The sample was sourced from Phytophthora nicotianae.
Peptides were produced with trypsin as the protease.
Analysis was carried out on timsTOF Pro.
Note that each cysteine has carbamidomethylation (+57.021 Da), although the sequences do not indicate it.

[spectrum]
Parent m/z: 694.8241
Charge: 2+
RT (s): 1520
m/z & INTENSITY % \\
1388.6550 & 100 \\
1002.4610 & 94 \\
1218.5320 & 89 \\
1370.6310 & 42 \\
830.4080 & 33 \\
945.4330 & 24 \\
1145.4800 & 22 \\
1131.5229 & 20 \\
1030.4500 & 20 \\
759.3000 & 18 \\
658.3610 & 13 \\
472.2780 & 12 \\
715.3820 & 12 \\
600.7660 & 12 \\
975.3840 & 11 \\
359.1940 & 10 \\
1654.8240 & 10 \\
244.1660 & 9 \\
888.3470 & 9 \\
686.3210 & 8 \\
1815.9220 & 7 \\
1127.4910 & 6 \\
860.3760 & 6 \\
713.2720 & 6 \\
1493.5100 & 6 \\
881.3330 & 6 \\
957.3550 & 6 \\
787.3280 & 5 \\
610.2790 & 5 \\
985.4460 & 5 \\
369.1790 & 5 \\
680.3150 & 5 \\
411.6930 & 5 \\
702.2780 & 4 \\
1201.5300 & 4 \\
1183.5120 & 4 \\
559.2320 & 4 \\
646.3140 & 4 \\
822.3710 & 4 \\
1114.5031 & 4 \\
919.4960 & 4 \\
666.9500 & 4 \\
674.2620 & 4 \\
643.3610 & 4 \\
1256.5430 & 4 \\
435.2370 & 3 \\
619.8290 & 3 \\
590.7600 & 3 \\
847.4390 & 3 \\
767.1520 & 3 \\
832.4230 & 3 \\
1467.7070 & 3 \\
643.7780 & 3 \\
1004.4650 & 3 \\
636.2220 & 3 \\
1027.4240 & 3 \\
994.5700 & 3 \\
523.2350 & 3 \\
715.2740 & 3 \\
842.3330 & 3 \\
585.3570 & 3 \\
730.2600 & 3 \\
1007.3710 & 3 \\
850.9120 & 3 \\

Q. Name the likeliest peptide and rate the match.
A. GLSEGDN(+0.98)GWIDPK [0.99]

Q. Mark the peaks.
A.
244.1660	y2
359.1940	y3
472.2780	y4
658.3610	y5
715.3820	y6
830.4080	y7
945.4330	y8
1002.4610	y9
1218.5320	y11
559.2320	b6
674.2620	b7
1030.4500	b10
1145.4800	b11
600.7660	y11-18(2+)
369.1790	b4-18
713.2720	b8-18

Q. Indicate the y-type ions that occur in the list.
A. y2, y3, y4, y5, y6, y7, y8, y9 and y11.

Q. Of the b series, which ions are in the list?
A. b6, b7, b10 and b11.

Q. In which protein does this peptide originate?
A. Cation-transporting P-type ATPase N-terminal domain-containing protein (L916_05273, W2JFA5), residues 701 to 713; number of other genes with the same peptide: 2.